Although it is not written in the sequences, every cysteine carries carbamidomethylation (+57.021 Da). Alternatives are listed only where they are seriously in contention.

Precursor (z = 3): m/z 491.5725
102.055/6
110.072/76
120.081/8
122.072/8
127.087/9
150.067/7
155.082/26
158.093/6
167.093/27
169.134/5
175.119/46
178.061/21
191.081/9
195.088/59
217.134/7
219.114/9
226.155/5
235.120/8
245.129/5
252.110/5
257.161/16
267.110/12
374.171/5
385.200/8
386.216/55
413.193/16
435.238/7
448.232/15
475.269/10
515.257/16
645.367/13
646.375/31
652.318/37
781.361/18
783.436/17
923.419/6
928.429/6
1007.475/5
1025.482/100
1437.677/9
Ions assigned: 1025.482 = y8, 110.072 = Imm-H, 195.088 = b2, 386.216 = y3, 175.119 = y1, 652.318 = y5, 167.093 = a2, 155.082 = int. GP, 781.361 = y6, 515.257 = y4, 448.232 = b5, 267.110 = int. EH, 127.087 = int. GP-CO, 120.081 = Imm-F, 217.134 = int. PF-CO, 102.055 = Imm-E, 928.429 = y7, 158.093 = y1-NH3, 374.171 = int. PFE, 252.110 = b3, 245.129 = int. PF, 1007.475 = y8-H2O
Candidates:
1. GHGPVPFEHEPNR, very strong
Precursor error: +0.0 ppm; Matched intensity: 73%; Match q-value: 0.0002; Source protein: DUF3151 domain-containing protein (SRIMR7_20800, A0ABY3Z392); Position in protein: 84-96; Neutral mass: 1471.696 Da

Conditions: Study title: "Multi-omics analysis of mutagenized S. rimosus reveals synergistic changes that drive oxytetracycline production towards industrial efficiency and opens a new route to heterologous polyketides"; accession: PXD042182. Taxonomy: Streptomyces rimosus subsp. rimosus. Experimental condition: material: cells. Peptides were generated by digestion with trypsin. Analysis was carried out on Q Exactive HF. Fragment peaks have been charge-reduced to 1+ wherever their charge could be determined.